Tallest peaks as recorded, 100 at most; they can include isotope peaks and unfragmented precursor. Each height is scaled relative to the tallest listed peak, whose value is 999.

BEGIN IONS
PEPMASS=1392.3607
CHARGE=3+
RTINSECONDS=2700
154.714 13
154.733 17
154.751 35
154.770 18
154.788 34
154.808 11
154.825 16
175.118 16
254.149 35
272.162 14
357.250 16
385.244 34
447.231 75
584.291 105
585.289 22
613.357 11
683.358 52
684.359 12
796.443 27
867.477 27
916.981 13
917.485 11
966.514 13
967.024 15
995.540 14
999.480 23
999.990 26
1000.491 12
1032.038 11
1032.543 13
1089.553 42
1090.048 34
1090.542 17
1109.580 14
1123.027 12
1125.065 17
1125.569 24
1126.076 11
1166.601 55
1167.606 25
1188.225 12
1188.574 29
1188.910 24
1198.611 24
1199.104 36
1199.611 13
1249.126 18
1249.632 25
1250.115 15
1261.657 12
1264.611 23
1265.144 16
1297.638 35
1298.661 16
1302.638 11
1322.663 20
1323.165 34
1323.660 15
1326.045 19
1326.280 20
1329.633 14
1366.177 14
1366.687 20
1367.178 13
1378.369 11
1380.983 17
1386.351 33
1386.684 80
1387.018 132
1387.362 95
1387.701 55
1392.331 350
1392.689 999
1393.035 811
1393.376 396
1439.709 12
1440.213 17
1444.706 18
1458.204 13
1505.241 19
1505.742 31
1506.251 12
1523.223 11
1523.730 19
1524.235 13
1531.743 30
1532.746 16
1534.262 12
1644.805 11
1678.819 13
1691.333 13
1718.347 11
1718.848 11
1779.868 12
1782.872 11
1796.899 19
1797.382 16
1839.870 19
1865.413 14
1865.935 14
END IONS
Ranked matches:
1. VTALIDQFNKMKEEGKVMDAFTFSFMGNQALVHGSQR (high, 99%)
Formula: C184H288N50O55S3
Calculated monoisotopic mass: 4174.0438 Da
Error: +3.9 ppm
Explained intensity: 35%
Bonds covered: 25 of 36
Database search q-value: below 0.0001
From protein: Tetratricopeptide TPR_2 repeat protein (Amuc_0544, B2UP12)
Position in protein: 321-357
Taxon: Akkermansia muciniphila
Neutral mass: 4174.060 Da
Order not fixed by the main ion series: V1-A3, I5-D6, Q7-K10, K12-E14, G15-K16, G34-Q36
What each peak is: 175.118 -> y1; 254.149 -> b3-H2O; 272.162 -> b3; 357.250 -> a4; 385.244 -> b4; 447.231 -> y4; 584.291 -> y5; 585.289 -> y5 M+1; 613.357 -> b6; 683.358 -> y6; 684.359 -> y6 M+1; 796.443 -> y7; 867.477 -> y8; 916.981 -> b16^2; 917.485 -> b16^2 M+1; 966.514 -> b17^2; 967.024 -> b17^2 M+1; 995.540 -> y9; 999.480 -> y18^2; 999.990 -> y18^2 M+1; 1000.491 -> y18^2 M+2; 1032.038 -> b18^2; 1032.543 -> b18^2 M+1; 1089.553 -> b19^2; 1090.048 -> b19^2 M+1; 1090.542 -> b19^2 M+2; 1109.580 -> y10; 1125.065 -> b20^2; 1125.569 -> b20^2 M+1; 1126.076 -> b20^2 M+2; 1166.601 -> y11; 1167.606 -> y11 M+1; 1198.611 -> b21^2; 1199.104 -> b21^2 M+1; 1199.611 -> b21^2 M+2; 1249.126 -> b22^2; 1249.632 -> b22^2 M+1; 1261.657 -> b11; 1264.611 -> y23^2; 1297.638 -> y12; 1322.663 -> b23^2; 1323.165 -> b23^2 M+1; 1323.660 -> b23^2 M+2; 1366.177 -> b24^2; 1366.687 -> b24^2 M+1; 1367.178 -> b24^2 M+2; 1386.351 -> precursor-H2O^3; 1386.684 -> precursor-H2O^3 M+1; 1387.018 -> precursor-H2O^3 M+2; 1387.362 -> precursor-H2O^3 M+3; 1439.709 -> b25^2; 1440.213 -> b25^2 M+1; 1444.706 -> y13; 1505.241 -> b26^2; 1505.742 -> b26^2 M+1; 1506.251 -> b26^2 M+2; 1523.223 -> y27^2; 1523.730 -> y27^2 M+1; 1524.235 -> y27^2 M+2; 1531.743 -> y14; 1532.746 -> y14 M+1; 1678.819 -> y15; 1779.868 -> y16

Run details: In terms of species, the sample is from Akkermansia muciniphila ATCC BAA-835. The peptides come from proteins digested with trypsin. Precursors were fragmented using HCD; instrument: Orbitrap Exploris 480.